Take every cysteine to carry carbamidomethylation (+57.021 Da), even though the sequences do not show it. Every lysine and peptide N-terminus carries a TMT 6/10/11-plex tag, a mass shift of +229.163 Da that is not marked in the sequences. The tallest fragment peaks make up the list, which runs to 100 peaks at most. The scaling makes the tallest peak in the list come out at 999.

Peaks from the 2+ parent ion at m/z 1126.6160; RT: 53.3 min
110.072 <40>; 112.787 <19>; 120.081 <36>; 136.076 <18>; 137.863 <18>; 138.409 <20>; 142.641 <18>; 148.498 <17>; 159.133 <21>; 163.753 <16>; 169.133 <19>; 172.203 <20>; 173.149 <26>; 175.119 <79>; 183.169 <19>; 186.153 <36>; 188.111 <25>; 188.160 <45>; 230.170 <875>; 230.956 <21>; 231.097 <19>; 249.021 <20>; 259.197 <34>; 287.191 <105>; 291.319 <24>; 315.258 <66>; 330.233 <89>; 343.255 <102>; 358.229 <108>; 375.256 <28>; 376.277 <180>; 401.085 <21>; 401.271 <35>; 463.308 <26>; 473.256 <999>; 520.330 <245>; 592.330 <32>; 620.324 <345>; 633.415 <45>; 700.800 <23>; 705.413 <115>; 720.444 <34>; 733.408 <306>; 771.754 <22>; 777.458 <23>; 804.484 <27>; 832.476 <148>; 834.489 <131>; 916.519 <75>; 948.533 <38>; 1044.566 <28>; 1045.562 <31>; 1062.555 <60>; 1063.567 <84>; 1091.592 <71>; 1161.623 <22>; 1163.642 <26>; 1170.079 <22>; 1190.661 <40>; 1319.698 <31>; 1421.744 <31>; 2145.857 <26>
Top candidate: GADFLVTEVE[+14.0157]NGGSLGSK
Probability correct: 90%
Modified residues: methylation on E10
Molecular formula: C93[13C]8H164N22[15N]2O33
Share of listed intensity explained: 80%
Bond coverage: 17 of 17
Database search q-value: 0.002
Taxon: Mus musculus
Neutral mass: 2251.217 Da
Marked peaks:
376.277: y1 +K
463.308: y2 +S
520.330: y3 +G
633.415: y4 +L
720.444: y5 +S
777.458: y6 +G
834.489: y7 +G
948.533: y8 +N
1091.592: y9 +E[+14.0157]
1190.661: y10 +V
1319.698: y11 +E
287.191: b1 +G
358.229: b2 +A
473.256: b3 +D
620.324: b4 +F
733.408: b5 +L
832.476: b6 +V
1062.555: b8 +TE
1161.623: b9 +V
1044.566: b8-H2O
259.197: a1
330.233: a2
592.330: a4
705.413: a5
804.484: a6
231.097: int. TE
120.081: immonium F
230.170: whole tag
1045.562: b8-H2O M+1

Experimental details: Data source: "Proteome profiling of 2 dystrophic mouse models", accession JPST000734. Organism(s): Mus musculus. Proteins were cut into peptides with trypsin. Precursors were fragmented using HCD; instrument: Q Exactive.